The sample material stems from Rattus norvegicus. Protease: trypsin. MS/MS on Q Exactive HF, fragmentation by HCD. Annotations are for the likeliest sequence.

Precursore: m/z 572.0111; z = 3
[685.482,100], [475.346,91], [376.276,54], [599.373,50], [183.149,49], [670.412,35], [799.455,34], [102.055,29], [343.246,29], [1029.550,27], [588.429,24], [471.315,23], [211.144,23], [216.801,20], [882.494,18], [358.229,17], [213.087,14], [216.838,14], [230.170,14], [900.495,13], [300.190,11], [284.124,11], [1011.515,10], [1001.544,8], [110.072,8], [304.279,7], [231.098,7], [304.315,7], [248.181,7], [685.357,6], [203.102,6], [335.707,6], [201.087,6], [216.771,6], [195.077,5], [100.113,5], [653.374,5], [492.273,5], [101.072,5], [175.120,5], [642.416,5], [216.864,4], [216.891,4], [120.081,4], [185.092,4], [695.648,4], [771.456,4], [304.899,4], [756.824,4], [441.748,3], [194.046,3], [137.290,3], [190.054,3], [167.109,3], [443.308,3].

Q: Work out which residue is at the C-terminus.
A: Lysine (K)

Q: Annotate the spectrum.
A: imm(Q) (101.072) | imm(E) (102.055) | int PI-CO (183.149) | int AE (201.087) | int ET-CO (203.102) | int PI (211.144) | int ET-H2O (213.087) | cleaved tag (230.170) | int ET (231.098) | y4(2+) (343.246) | b1 (358.229) | y1 (376.276) | b2 (471.315) | y2 (475.346) | y3 (588.429) | b3 (599.373) | a4 (642.416) | b4 (670.412) | y4 (685.482) | a5 (771.456) | b5 (799.455) | b6-H2O (882.494) | b6 (900.495) | a7 (1001.544) | b7 (1029.550)

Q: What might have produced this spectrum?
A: [TMT6plex]-QLQAETEPIVK[TMT6plex]
Conf.: confident, 99%

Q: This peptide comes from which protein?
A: Eukaryotic translation initiation factor 3 subunit E (Eif3e, Q641X8), residues 83 to 93; it is shared, with other genes numbering 1.